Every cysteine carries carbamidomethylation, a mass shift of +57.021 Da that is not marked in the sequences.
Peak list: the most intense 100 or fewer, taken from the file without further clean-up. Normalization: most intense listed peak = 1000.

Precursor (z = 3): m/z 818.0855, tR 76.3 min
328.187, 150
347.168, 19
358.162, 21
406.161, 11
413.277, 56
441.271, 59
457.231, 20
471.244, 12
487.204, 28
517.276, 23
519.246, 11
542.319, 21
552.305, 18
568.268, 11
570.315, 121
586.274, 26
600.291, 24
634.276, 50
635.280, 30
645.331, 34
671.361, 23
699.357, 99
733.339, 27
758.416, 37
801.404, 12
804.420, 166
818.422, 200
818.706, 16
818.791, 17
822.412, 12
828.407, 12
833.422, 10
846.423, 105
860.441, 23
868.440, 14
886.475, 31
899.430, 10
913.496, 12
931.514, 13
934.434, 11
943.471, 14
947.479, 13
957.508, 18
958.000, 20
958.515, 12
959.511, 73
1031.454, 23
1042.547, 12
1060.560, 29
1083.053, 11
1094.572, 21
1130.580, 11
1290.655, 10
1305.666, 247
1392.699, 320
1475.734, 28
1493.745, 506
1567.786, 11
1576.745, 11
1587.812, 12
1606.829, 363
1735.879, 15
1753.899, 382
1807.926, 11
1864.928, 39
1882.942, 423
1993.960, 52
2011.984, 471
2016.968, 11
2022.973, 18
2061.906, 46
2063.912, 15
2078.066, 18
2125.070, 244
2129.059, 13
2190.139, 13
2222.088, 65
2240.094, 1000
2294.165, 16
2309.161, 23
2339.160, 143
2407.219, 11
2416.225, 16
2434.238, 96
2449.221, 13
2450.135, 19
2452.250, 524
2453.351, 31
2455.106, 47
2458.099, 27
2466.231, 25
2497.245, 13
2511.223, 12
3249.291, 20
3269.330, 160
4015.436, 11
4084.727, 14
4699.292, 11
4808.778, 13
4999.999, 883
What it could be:
* LVDLEEFITSPNHAQIQAVGDR 99%
Molecular formula: C107H170N30O36 | Precursor error: -1.9 ppm | Share of listed intensity explained: 71% | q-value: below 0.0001 | Precursor neutral mass: 2451.235 Da | Order not fixed by the main ion series: P11-N12, A18-V19, G20-R22
Annotated peaks: y3 (347.168); y5 (517.276); y6 (645.331); y7 (758.416); y8 (886.475); y9 (957.508); y10 (1094.572); y12 (1305.666); y13 (1392.699); y14 (1493.745); y15 (1606.829); y16 (1753.899); y17 (1882.942); y18 (2011.984); y19 (2125.070); y20 (2240.094); y21 (2339.160); b3 (328.187); b4 (441.271); b5 (570.315); b6 (699.357); b7 (846.423); b8 (959.511); b9 (1060.560); b16 (1807.926); y14-H2O (1475.734); y16-H2O (1735.879); y16-H2O²⁺ (868.440); y17-H2O (1864.928); y18-H2O (1993.960); y20-H2O (2222.088); b5-H2O (552.305); b7-H2O (828.407); b9-H2O (1042.547); a4 (413.277); a5 (542.319); a6 (671.361); a8 (931.514); parent (2452.250); int. DLE (358.162); int. EEF (406.161); int. VDLE (457.231); int. DLEE (487.204); int. LEEF (519.246); y9 iso1 (958.515)

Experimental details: Species: Adineta vaga. Sample details: material: whole animal soluble protein extract. The digestion used trypsin. The instrument was timsTOF Pro.